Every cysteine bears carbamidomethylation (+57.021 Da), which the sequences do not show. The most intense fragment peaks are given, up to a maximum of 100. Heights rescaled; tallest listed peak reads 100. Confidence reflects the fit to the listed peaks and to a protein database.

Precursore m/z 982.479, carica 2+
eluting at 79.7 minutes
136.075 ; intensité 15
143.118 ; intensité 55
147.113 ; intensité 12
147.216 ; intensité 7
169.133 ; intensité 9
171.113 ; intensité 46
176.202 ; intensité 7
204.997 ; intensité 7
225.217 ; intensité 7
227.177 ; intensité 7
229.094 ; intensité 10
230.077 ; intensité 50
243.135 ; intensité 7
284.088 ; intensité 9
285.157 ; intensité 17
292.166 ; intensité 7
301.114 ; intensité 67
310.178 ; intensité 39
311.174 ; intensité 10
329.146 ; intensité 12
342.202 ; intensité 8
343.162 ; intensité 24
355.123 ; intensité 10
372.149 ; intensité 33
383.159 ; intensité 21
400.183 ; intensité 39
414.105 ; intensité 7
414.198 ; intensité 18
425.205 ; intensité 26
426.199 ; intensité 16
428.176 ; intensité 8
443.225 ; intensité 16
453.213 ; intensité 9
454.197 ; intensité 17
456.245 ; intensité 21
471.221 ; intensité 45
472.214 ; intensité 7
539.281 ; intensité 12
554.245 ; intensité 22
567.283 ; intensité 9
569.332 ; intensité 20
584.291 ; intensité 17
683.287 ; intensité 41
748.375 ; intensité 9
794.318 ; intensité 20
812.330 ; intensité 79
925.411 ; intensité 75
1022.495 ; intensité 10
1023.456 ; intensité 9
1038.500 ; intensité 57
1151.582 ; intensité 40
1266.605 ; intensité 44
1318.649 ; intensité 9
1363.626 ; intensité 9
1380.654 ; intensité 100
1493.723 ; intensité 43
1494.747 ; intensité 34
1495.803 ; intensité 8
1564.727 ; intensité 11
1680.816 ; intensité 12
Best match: AVNDAINDLLIEEEDYK
Confidence in the match: 0.99
Runners-up: -
PTMs: none; Chemical formula: C85H134N20O33; Theoretical neutral mass: 1962.9422 Da; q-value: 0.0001; Residues whose order the peaks leave open: A1-V2
Fragment assignments: y1 147.11 | y2 310.18 | y3 425.21 | y4 554.25 | y5 683.29 | y6 812.33 | y7 925.41 | y8 1038.50 | y9 1151.58 | y10 1266.61 | y11 1380.65 | y12 1493.72 | b2 171.11 | b3 285.16 | b4 400.18 | b5 471.22 | y2-18 292.17 | y6-18 794.32 | y11-17 1363.63 | b4-17 383.16 | b5-18 453.21 | b5-17 454.20 | b6-17 567.28 | a2 143.12 | a5 443.23 | internal LL 227.18 | internal ND 230.08 | internal IE 243.14 | internal NDA 301.11 | internal VND 329.15 | internal DLL 342.20 | internal IND 343.16 | internal NDAI 414.20 | internal INDL 456.25 | Imm-Y 136.08

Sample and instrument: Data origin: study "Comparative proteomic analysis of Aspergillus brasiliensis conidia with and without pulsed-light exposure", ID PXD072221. This sample is of Aspergillus brasiliensis CBS 101740 origin. The sample: strain: CBS 101740; material: conidia; treatment: untreated control; dose: 0 J/cm2. Peptides were produced with trypsin as the protease. The data come from Q Exactive HF.